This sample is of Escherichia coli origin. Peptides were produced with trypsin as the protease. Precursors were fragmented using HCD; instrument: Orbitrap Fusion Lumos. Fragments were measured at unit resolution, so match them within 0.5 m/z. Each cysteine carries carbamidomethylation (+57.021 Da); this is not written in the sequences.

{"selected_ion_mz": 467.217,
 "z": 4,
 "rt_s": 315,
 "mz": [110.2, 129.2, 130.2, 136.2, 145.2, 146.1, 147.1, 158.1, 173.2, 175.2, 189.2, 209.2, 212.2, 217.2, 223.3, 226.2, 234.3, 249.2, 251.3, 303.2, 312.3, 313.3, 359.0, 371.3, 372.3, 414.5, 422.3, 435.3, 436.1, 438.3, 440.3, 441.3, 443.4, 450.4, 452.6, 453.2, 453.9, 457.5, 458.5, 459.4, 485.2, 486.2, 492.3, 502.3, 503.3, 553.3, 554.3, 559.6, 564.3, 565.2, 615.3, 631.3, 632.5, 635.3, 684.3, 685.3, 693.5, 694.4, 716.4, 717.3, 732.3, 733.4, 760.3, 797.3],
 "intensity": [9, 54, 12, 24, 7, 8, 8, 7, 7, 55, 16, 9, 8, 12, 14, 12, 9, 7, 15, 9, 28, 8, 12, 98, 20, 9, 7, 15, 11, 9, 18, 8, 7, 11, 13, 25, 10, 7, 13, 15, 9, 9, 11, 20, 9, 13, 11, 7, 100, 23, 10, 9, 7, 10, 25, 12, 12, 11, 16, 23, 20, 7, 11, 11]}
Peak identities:
y1: 175.2
y2: 312.3
y3: 502.3
y4: 631.3
y5: 732.3
y3-17: 485.2
b2-18: 226.2
imm H: 110.2
y3 iso1: 503.3
y5 iso1: 733.4
Matches:
#1 DKATGEM(+15.99)KEQTEW(+3.99)HR, probability 90%
Modified residues: oxidation on M7 and oxidation to kynurenine on W13 | Calculated mass: 1864.8374 Da | Explained intensity: 17% | Neutral mass: 1864.839 Da | Residues the ladder does not order: D1-Q10